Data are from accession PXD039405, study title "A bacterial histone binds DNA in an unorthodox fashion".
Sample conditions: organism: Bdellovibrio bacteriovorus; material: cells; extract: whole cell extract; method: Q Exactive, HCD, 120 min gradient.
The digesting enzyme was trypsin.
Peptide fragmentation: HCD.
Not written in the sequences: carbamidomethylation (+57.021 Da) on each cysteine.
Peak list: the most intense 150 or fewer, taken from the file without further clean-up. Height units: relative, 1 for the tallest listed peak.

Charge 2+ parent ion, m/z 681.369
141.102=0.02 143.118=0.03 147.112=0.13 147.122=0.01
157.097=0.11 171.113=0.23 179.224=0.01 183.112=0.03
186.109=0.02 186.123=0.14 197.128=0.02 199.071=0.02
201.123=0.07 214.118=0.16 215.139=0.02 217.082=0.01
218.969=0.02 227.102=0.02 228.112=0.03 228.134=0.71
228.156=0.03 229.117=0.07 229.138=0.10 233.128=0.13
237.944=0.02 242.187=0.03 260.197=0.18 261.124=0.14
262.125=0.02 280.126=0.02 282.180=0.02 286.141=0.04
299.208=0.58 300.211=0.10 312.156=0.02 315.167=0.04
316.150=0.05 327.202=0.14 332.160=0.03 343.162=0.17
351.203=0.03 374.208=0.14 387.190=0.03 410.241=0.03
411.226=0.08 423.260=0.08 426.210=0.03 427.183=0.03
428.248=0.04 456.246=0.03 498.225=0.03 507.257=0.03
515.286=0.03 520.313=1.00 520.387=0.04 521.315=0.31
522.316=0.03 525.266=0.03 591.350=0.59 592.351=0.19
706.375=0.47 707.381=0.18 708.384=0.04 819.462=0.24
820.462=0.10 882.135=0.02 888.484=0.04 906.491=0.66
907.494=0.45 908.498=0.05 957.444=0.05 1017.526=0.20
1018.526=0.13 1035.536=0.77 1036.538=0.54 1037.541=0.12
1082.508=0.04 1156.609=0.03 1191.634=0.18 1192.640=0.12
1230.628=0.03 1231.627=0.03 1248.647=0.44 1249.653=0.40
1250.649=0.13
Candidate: IGGVESLDAPYLK
Reliability: 99%
PTMs: none; Calculated monoisotopic mass: 1360.7238 Da; Intensity explained: 92%; Bonds covered: 12 of 12; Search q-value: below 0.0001; Protein match: Magnesium transporter MgtE (B9G79_06530, A0A1Z3N725); Location: 249-261; Precursor neutral mass: 1360.723 Da; Order not fixed by the main ion series: none
Ions assigned: {"143.118": "a2", "147.112": "y1", "157.097": "GV internal", "171.113": "b2", "183.112": "SL-H2O internal", "199.071": "ES-H2O internal", "201.123": "SL internal", "214.118": "GGV internal", "217.082": "ES internal", "228.134": "b3", "229.117": "VE internal", "229.138": "b3 13C", "233.128": "PY-CO internal", "242.187": "y2-H2O", "260.197": "y2", "261.124": "PY internal", "262.125": "PY internal 13C", "286.141": "GVE internal", "299.208": "a4", "300.211": "a4 13C", "316.150": "VES internal", "327.202": "b4", "332.160": "APY internal", "343.162": "GGVE internal", "374.208": "PYL internal", "387.190": "SLDA internal", "423.260": "y3", "428.248": "a5", "456.246": "b5", "520.313": "y4", "521.315": "y4 13C", "522.316": "y4 13C2", "525.266": "b6-H2O", "591.350": "y5", "592.351": "y5 13C", "706.375": "y6", "707.381": "y6 13C", "708.384": "y6 13C2", "819.462": "y7", "820.462": "y7 13C", "888.484": "y8-H2O", "906.491": "y8", "907.494": "y8 13C", "908.498": "y8 13C2", "1017.526": "y9-H2O", "1018.526": "y9-H2O 13C", "1035.536": "y9", "1036.538": "y9 13C", "1037.541": "y9 13C2", "1191.634": "y11", "1192.640": "y11 13C", "1230.628": "y12-H2O", "1231.627": "y12-H2O 13C", "1248.647": "y12", "1249.653": "y12 13C", "1250.649": "y12 13C2"}